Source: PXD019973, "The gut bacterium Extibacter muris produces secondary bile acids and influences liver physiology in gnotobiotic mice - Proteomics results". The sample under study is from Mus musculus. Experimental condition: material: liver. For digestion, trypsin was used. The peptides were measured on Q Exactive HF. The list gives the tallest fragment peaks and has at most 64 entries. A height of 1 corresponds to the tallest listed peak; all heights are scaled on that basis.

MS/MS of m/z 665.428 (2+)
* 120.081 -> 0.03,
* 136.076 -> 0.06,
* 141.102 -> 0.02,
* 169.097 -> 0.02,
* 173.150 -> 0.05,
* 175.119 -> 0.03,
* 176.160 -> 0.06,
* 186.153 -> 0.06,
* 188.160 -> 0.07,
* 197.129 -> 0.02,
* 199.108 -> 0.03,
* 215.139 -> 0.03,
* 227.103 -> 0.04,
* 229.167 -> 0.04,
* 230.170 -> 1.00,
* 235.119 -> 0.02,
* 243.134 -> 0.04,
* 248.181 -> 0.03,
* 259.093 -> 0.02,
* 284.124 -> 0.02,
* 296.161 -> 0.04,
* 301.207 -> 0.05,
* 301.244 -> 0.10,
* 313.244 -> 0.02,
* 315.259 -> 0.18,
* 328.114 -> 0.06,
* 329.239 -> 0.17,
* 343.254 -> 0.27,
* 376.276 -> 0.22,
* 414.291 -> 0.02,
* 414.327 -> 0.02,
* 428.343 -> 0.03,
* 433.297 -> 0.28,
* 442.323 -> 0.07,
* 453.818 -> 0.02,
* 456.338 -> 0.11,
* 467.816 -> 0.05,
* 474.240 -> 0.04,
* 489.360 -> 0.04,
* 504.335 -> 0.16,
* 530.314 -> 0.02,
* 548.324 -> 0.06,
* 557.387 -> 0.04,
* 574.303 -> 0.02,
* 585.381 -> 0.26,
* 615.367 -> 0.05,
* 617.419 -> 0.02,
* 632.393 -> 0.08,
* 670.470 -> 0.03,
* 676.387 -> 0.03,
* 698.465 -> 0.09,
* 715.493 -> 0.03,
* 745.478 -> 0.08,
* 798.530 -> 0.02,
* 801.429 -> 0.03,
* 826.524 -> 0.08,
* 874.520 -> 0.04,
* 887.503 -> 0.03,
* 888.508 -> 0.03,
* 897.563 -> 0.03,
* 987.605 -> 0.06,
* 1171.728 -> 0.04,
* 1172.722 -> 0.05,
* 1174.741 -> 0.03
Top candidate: [+229.1629]-LLELQAGK[+229.1629]
Certainty: 99%
Explained intensity: 65%
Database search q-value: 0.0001
Species: Mus musculus
Measured neutral mass: 1328.841 Da
Peak annotations: 215.139 internal LE-CO | 230.170 whole tag | 243.134 internal LE | 315.259 a1+ | 343.254 b1+ | 376.276 y1+ | 428.343 a2+ | 433.297 y2+ | 456.338 b2+ | 504.335 y3+ | 557.387 a3+ | 585.381 b3+ | 615.367 y4-NH3+ | 632.393 y4+ | 670.470 a4+ | 698.465 b4+ | 745.478 y5+ | 798.530 a5+ | 826.524 b5+ | 874.520 y6+ | 897.563 b6+ | 987.605 y7+